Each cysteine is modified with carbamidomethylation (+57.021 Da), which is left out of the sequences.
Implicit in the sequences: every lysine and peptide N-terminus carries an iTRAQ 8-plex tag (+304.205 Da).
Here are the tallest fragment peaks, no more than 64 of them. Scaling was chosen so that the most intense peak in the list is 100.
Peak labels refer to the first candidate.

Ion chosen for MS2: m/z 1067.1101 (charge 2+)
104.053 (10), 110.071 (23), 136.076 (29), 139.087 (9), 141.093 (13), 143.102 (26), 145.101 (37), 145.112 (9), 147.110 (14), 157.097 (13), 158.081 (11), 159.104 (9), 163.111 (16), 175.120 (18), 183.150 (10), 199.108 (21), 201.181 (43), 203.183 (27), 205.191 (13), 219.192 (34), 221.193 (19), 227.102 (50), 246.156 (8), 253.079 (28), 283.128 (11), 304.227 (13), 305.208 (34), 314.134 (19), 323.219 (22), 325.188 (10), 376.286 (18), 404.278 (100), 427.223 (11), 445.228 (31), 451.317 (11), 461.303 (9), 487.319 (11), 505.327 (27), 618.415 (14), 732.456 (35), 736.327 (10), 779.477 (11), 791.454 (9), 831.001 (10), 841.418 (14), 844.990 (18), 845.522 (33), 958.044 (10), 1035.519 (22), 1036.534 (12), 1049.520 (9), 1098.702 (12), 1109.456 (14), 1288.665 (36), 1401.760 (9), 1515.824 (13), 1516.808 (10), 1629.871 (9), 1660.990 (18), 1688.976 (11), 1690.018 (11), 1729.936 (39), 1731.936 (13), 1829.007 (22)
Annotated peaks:
445.23 → y4
841.42 → y8
1035.52 → y10
1288.67 → y12
1401.76 → y13
1515.82 → y14
1729.94 → y16
404.28 → b1
505.33 → b2
618.42 → b3
732.46 → b4
1098.70 → b7
779.48 → b12 2+
1688.98 → b13
844.99 → b13 2+
958.04 → b15 2+
427.22 → y4-H2O
487.32 → b2-H2O
376.29 → a1
1660.99 → a13
314.13 → internal PES
325.19 → internal NLP
104.05 → Imm-M
Peptide candidates: {"VTLNLPRPPPPAMPESL": 0.99}
Modified residues: only the fixed ones
Mass error: +4.0 ppm
Explained intensity: 40%
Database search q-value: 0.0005
Source protein: Phosphate carrier protein, mitochondrial (C7M84_008017, A0A3R7MZV2)
Species: Penaeus vannamei
Observed mass: 2132.206 Da
Specificity: one end was not made by the enzyme
Residues whose order the peaks leave open: P6-R7, P10-A12, P14-E15, S16-L17

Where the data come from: This sample is of Penaeus vannamei origin. Experimental condition: material: hepatopancreas; treatment: white spot syndrome virus infection; time: 12 h post infection. The sample was digested using trypsin. Instrument used: Q Exactive HF.